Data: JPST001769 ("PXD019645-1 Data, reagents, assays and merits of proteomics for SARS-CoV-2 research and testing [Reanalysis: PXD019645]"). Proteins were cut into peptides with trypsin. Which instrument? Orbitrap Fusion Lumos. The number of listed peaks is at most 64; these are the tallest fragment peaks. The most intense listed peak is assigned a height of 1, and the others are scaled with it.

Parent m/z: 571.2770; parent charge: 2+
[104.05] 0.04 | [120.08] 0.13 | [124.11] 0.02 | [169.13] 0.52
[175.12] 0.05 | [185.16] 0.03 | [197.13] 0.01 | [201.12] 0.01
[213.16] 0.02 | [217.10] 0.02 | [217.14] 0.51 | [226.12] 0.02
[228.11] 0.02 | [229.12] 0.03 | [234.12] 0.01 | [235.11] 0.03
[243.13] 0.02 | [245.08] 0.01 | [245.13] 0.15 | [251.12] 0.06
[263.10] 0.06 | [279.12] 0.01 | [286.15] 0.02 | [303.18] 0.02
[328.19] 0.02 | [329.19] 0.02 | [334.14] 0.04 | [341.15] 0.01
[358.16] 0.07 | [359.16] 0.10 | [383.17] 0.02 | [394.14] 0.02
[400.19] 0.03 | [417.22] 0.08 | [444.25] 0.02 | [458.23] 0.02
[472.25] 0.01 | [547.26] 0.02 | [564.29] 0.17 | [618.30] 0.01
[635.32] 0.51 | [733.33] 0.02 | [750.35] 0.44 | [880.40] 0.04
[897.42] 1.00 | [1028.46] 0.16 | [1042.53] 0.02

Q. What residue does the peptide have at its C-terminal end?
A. Arginine, R.

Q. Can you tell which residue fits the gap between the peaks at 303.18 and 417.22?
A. The distance between the peaks is 114.04, which fits the residue mass of asparagine (N), 114.04.

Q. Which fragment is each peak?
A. 175.12 (y1); 303.18 (y2); 417.22 (y3); 564.29 (y4); 635.32 (y5); 750.35 (y6); 897.42 (y7); 1028.46 (y8); 245.13 (b2); 286.15 (y2-NH3); 400.19 (y3-NH3); 547.26 (y4-NH3); 618.30 (y5-NH3); 733.33 (y6-NH3); 880.40 (y7-NH3); 217.14 (a2); 235.11 (int FD-CO); 251.12 (int MF-CO); 263.10 (int FD); 279.12 (int MF); 334.14 (int FDA); 394.14 (int MFD); 104.05 (immonium M); 120.08 (immonium F)

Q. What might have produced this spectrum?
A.
  LMFDAFNQR, 99%

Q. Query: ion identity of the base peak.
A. m/z 897.42 is y7: the last 7 residues (FDAFNQR), charge 1+.

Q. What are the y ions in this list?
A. y1, y2, y3, y4, y5, y6, y7 and y8.